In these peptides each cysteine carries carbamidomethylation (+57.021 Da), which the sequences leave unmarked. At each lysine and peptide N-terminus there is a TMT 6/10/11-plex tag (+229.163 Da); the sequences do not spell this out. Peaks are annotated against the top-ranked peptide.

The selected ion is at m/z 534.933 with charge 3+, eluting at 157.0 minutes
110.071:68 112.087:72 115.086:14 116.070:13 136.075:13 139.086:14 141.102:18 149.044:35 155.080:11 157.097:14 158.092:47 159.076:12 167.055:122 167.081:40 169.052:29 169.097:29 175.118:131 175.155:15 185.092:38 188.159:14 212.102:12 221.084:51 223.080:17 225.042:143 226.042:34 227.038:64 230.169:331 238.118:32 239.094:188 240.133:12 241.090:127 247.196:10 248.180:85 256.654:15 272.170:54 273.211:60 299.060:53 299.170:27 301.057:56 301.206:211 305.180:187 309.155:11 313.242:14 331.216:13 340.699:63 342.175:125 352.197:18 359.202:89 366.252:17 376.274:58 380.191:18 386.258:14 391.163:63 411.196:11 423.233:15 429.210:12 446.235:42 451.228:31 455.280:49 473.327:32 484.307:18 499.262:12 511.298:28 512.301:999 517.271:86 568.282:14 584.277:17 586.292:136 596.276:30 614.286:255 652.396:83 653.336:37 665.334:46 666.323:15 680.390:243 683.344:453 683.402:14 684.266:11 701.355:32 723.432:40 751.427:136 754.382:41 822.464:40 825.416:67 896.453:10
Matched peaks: 112.087: immonium R-NH3, 141.102: internal PA-CO, 155.080: internal PG, 157.097: internal SP-CO, 158.092: y1-NH3, 159.076: internal AS, 167.081: internal SP-H2O, 169.097: internal PA, 175.118: y1, 185.092: internal SP, 212.102: internal PGG, 230.169: intact tag, 240.133: internal PAA, 273.211: a1, 301.206: b1, 309.155: internal PGGP, 342.175: y3-NH3, 359.202: y3, 380.191: internal PGGPA, 391.163: y7²⁺, 429.210: y4-NH3, 446.235: y4, 451.228: internal PGGPAA, 455.280: b3, 484.307: a4, 499.262: y5-H2O, 512.301: b4, 517.271: y5, 586.292: y6-H3PO4, 652.396: a6, 680.390: b6, 683.344: y7-H3PO4, 684.266: y6, 723.432: a7, 751.427: b7, 754.382: y8-H3PO4, 822.464: b8, 825.416: y9-H3PO4, 896.453: y10-H3PO4
Interpretation: APGGPAAAPS[Phospho]ASPSR
Posterior probability: 0.99
Mods: phosphorylation on S10 | Theoretical neutral mass: 1601.7766 Da | Share of listed intensity explained: 63% | Backbone bonds with an ion: 11 of 14 | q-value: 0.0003 | Source protein: MYND-type domain-containing protein (CHLRE_02g087000v5, A0A2K3E0Z5) | Location: 113-127 | Taxon: Chlamydomonas reinhardtii | Residues whose order the peaks leave open: P2-G3, P5-A6, P13-S14

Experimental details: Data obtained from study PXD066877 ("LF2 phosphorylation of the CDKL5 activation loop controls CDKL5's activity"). In terms of species, the sample is from Chlamydomonas reinhardtii. The sample: method: TMT 6-plex, Q Exactive Plus. The protein sample was treated with trypsin for digestion. Ion dissociation was performed by HCD.